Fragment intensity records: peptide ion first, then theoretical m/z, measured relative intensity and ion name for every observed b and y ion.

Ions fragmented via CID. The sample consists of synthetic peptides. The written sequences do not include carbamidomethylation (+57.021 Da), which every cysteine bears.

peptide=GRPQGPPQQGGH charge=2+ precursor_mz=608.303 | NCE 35
  mass = 213.098 relInt = 8 assignment = y2
  mass = 214.130 relInt = 27 assignment = b2
  mass = 270.120 relInt = 21 assignment = y3
  mass = 297.161 relInt = 1 assignment = b6 2+
  mass = 311.183 relInt = 3 assignment = b3
  mass = 312.148 relInt = 2 assignment = y6 2+
  mass = 389.186 relInt = 2 assignment = y8 2+
  mass = 398.178 relInt = 7 assignment = y4
  mass = 409.717 relInt = 3 assignment = b8 2+
  mass = 439.241 relInt = 31 assignment = b4
  mass = 473.746 relInt = 7 assignment = b9 2+
  mass = 496.263 relInt = 31 assignment = b5
  mass = 501.741 relInt = 32 assignment = y10 2+
  mass = 502.257 relInt = 10 assignment = b10 2+
  mass = 526.237 relInt = 8 assignment = y5
  mass = 530.768 relInt = 24 assignment = b11 2+
  mass = 579.792 relInt = 5 assignment = y11 2+
  mass = 593.315 relInt = 16 assignment = b6
  mass = 623.290 relInt = 8 assignment = y6
  mass = 690.368 relInt = 10 assignment = b7
  mass = 720.342 relInt = 36 assignment = y7
  mass = 777.364 relInt = 38 assignment = y8
  mass = 818.427 relInt = 57 assignment = b8
  mass = 905.422 relInt = 3 assignment = y9
  mass = 946.485 relInt = 61 assignment = b9
  mass = 1002.475 relInt = 98 assignment = y10
  mass = 1003.507 relInt = 80 assignment = b10
  mass = 1060.528 relInt = 100 assignment = b11

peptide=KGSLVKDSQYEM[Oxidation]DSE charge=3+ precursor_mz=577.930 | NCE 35
  mass = 235.092 relInt = 5 assignment = y2
  mass = 350.119 relInt = 2 assignment = y3
  mass = 364.719 relInt = 2 assignment = b7 2+
  mass = 472.264 relInt = 19 assignment = b9 2+
  mass = 485.308 relInt = 8 assignment = b5
  mass = 497.155 relInt = 5 assignment = y4
  mass = 553.796 relInt = 25 assignment = b10 2+
  mass = 613.403 relInt = 2 assignment = b6
  mass = 618.317 relInt = 24 assignment = b11 2+
  mass = 626.197 relInt = 5 assignment = y5
  mass = 691.835 relInt = 35 assignment = b12 2+
  mass = 728.430 relInt = 5 assignment = b7
  mass = 749.348 relInt = 33 assignment = b13 2+
  mass = 789.261 relInt = 3 assignment = y6
  mass = 792.864 relInt = 100 assignment = b14 2+
  mass = 802.343 relInt = 2 assignment = y14 2+
  mass = 815.462 relInt = 3 assignment = b8

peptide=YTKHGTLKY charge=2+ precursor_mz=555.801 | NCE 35
  mass = 182.081 relInt = 2 assignment = y1
  mass = 265.118 relInt = 4 assignment = b2
  mass = 310.176 relInt = 6 assignment = y2
  mass = 359.698 relInt = 2 assignment = y6 2+
  mass = 393.213 relInt = 3 assignment = b3
  mass = 401.216 relInt = 1 assignment = b7 2+
  mass = 423.260 relInt = 9 assignment = y3
  mass = 465.264 relInt = 100 assignment = b8 2+
  mass = 474.269 relInt = 23 assignment = y8 2+
  mass = 524.308 relInt = 4 assignment = y4
  mass = 530.272 relInt = 1 assignment = b4
  mass = 581.329 relInt = 10 assignment = y5
  mass = 587.294 relInt = 1 assignment = b5
  mass = 688.341 relInt = 3 assignment = b6
  mass = 718.388 relInt = 27 assignment = y6
  mass = 801.425 relInt = 16 assignment = b7
  mass = 846.483 relInt = 9 assignment = y7
  mass = 929.520 relInt = 2 assignment = b8
  mass = 947.531 relInt = 1 assignment = y8

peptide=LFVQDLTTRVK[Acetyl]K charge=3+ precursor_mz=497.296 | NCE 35
  mass = 261.160 relInt = 11 assignment = b2
  mass = 360.228 relInt = 1 assignment = b3
  mass = 387.745 relInt = 1 assignment = y6 2+
  mass = 444.287 relInt = 3 assignment = y7 2+
  mass = 565.830 relInt = 16 assignment = y9 2+
  mass = 615.364 relInt = 100 assignment = y10 2+
  mass = 688.898 relInt = 16 assignment = y11 2+

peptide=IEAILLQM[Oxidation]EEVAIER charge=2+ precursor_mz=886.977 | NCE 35
  mass = 304.162 relInt = 20 assignment = y2
  mass = 314.171 relInt = 18 assignment = b3
  mass = 417.246 relInt = 28 assignment = y3
  mass = 427.255 relInt = 25 assignment = b4
  mass = 488.283 relInt = 65 assignment = y4
  mass = 496.740 relInt = 2 assignment = y8 2+
  mass = 540.339 relInt = 36 assignment = b5
  mass = 560.769 relInt = 2 assignment = y9 2+
  mass = 587.351 relInt = 27 assignment = y5
  mass = 617.311 relInt = 6 assignment = y10 2+
  mass = 653.423 relInt = 24 assignment = b6
  mass = 673.853 relInt = 10 assignment = y11 2+
  mass = 716.394 relInt = 18 assignment = y6
  mass = 730.395 relInt = 18 assignment = y12 2+
  mass = 765.913 relInt = 20 assignment = y13 2+
  mass = 781.482 relInt = 14 assignment = b7
  mass = 830.435 relInt = 2 assignment = y14 2+
  mass = 845.436 relInt = 29 assignment = y7
  mass = 928.517 relInt = 14 assignment = b8
  mass = 992.472 relInt = 54 assignment = y8
  mass = 1057.560 relInt = 11 assignment = b9
  mass = 1120.530 relInt = 100 assignment = y9
  mass = 1186.602 relInt = 18 assignment = b10
  mass = 1233.614 relInt = 84 assignment = y10
  mass = 1285.671 relInt = 40 assignment = b11
  mass = 1346.698 relInt = 61 assignment = y11
  mass = 1356.708 relInt = 28 assignment = b12
  mass = 1459.782 relInt = 4 assignment = y12
  mass = 1469.792 relInt = 27 assignment = b13
  mass = 1530.820 relInt = 2 assignment = y13
  mass = 1598.835 relInt = 6 assignment = b14

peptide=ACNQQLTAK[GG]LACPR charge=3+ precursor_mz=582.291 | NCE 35
  mass = 175.119 relInt = 2 assignment = y1
  mass = 232.075 relInt = 22 assignment = b2
  mass = 272.172 relInt = 23 assignment = y2
  mass = 346.118 relInt = 5 assignment = b3
  mass = 429.734 relInt = 40 assignment = y6 2+
  mass = 432.202 relInt = 61 assignment = y3
  mass = 465.253 relInt = 30 assignment = y7 2+
  mass = 474.177 relInt = 8 assignment = b4
  mass = 503.239 relInt = 77 assignment = y4
  mass = 515.777 relInt = 71 assignment = y8 2+
  mass = 565.275 relInt = 33 assignment = b9 2+
  mass = 572.319 relInt = 19 assignment = y9 2+
  mass = 602.235 relInt = 8 assignment = b5
  mass = 616.324 relInt = 52 assignment = y5
  mass = 621.817 relInt = 13 assignment = b10 2+
  mass = 636.348 relInt = 8 assignment = y10 2+
  mass = 657.335 relInt = 6 assignment = b11 2+
  mass = 700.377 relInt = 11 assignment = y11 2+
  mass = 715.319 relInt = 25 assignment = b6
  mass = 737.350 relInt = 6 assignment = b12 2+
  mass = 757.399 relInt = 100 assignment = y12 2+
  mass = 816.367 relInt = 19 assignment = b7
  mass = 837.414 relInt = 3 assignment = y13 2+
  mass = 858.461 relInt = 9 assignment = y6
  mass = 887.404 relInt = 11 assignment = b8
  mass = 929.499 relInt = 6 assignment = y7
  mass = 1030.546 relInt = 3 assignment = y8
  mass = 1129.542 relInt = 1 assignment = b9
  mass = 1242.626 relInt = 3 assignment = b10
  mass = 1271.689 relInt = 1 assignment = y10

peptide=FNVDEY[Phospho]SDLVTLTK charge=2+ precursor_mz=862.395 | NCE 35
  mass = 248.160 relInt = 3 assignment = y2
  mass = 262.119 relInt = 18 assignment = b2
  mass = 361.187 relInt = 14 assignment = b3
  mass = 395.239 relInt = 6 assignment = y7 2+
  mass = 438.755 relInt = 3 assignment = y8 2+
  mass = 462.292 relInt = 50 assignment = y4
  mass = 476.214 relInt = 12 assignment = b4
  mass = 560.270 relInt = 3 assignment = y9 2+
  mass = 561.361 relInt = 30 assignment = y5
  mass = 605.257 relInt = 14 assignment = b5
  mass = 624.792 relInt = 9 assignment = y10 2+
  mass = 674.445 relInt = 31 assignment = y6
  mass = 731.839 relInt = 55 assignment = y12 2+
  mass = 788.861 relInt = 11 assignment = y13 2+
  mass = 789.472 relInt = 49 assignment = y7
  mass = 848.286 relInt = 66 assignment = b6
  mass = 876.504 relInt = 36 assignment = y8
  mass = 935.318 relInt = 5 assignment = b7
  mass = 1050.345 relInt = 14 assignment = b8
  mass = 1119.533 relInt = 51 assignment = y9
  mass = 1163.429 relInt = 23 assignment = b9
  mass = 1248.576 relInt = 35 assignment = y10
  mass = 1262.498 relInt = 39 assignment = b10
  mass = 1363.603 relInt = 100 assignment = y11
  mass = 1462.671 relInt = 38 assignment = y12
  mass = 1476.629 relInt = 7 assignment = b12
  mass = 1576.714 relInt = 4 assignment = y13
  mass = 1577.677 relInt = 4 assignment = b13

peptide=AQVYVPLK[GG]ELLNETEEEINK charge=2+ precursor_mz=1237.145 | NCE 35
  mass = 462.235 relInt = 4 assignment = b4
  mass = 503.282 relInt = 3 assignment = y4
  mass = 561.303 relInt = 11 assignment = b5
  mass = 632.325 relInt = 3 assignment = y5
  mass = 761.368 relInt = 4 assignment = y6
  mass = 851.928 relInt = 2 assignment = y13 2+
  mass = 862.415 relInt = 12 assignment = y7
  mass = 956.997 relInt = 43 assignment = y15 2+
  mass = 991.458 relInt = 9 assignment = y8
  mass = 1006.531 relInt = 23 assignment = y16 2+
  mass = 1013.578 relInt = 3 assignment = b8
  mass = 1088.063 relInt = 10 assignment = y17 2+
  mass = 1105.501 relInt = 22 assignment = y9
  mass = 1137.597 relInt = 8 assignment = y18 2+
  mass = 1142.620 relInt = 3 assignment = b9
  mass = 1164.092 relInt = 1 assignment = b19 2+
  mass = 1201.626 relInt = 1 assignment = y19 2+
  mass = 1218.585 relInt = 17 assignment = y10
  mass = 1255.704 relInt = 2 assignment = b10
  mass = 1331.669 relInt = 10 assignment = y11
  mass = 1368.789 relInt = 7 assignment = b11
  mass = 1460.712 relInt = 14 assignment = y12
  mass = 1482.832 relInt = 4 assignment = b12
  mass = 1611.874 relInt = 4 assignment = b13
  mass = 1702.849 relInt = 8 assignment = y13
  mass = 1841.964 relInt = 3 assignment = b15
  mass = 1912.986 relInt = 100 assignment = y15
  mass = 1971.007 relInt = 1 assignment = b16

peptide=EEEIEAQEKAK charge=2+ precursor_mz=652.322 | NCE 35
  mass = 218.150 relInt = 6 assignment = y2
  mass = 259.092 relInt = 8 assignment = b2
  mass = 337.695 relInt = 1 assignment = y6 2+
  mass = 346.245 relInt = 17 assignment = y3
  mass = 388.135 relInt = 18 assignment = b3
  mass = 402.217 relInt = 2 assignment = y7 2+
  mass = 458.759 relInt = 16 assignment = y8 2+
  mass = 475.287 relInt = 16 assignment = y4
  mass = 501.219 relInt = 5 assignment = b4
  mass = 523.280 relInt = 44 assignment = y9 2+
  mass = 579.270 relInt = 12 assignment = b10 2+
  mass = 587.801 relInt = 16 assignment = y10 2+
  mass = 603.346 relInt = 19 assignment = y5
  mass = 630.262 relInt = 8 assignment = b5
  mass = 674.383 relInt = 78 assignment = y6
  mass = 701.299 relInt = 3 assignment = b6
  mass = 803.426 relInt = 100 assignment = y7
  mass = 829.357 relInt = 4 assignment = b7
  mass = 916.510 relInt = 44 assignment = y8
  mass = 958.400 relInt = 10 assignment = b8
  mass = 1045.552 relInt = 20 assignment = y9
  mass = 1086.495 relInt = 4 assignment = b9
  mass = 1157.532 relInt = 15 assignment = b10

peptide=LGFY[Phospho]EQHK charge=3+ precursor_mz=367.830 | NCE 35
  mass = 147.113 relInt = 1 assignment = y1
  mass = 171.113 relInt = 3 assignment = b2
  mass = 206.619 relInt = 2 assignment = y3 2+
  mass = 392.655 relInt = 3 assignment = y5 2+
  mass = 466.189 relInt = 29 assignment = y6 2+
  mass = 478.189 relInt = 1 assignment = b7 2+
  mass = 494.700 relInt = 100 assignment = y7 2+
  mass = 784.303 relInt = 1 assignment = y5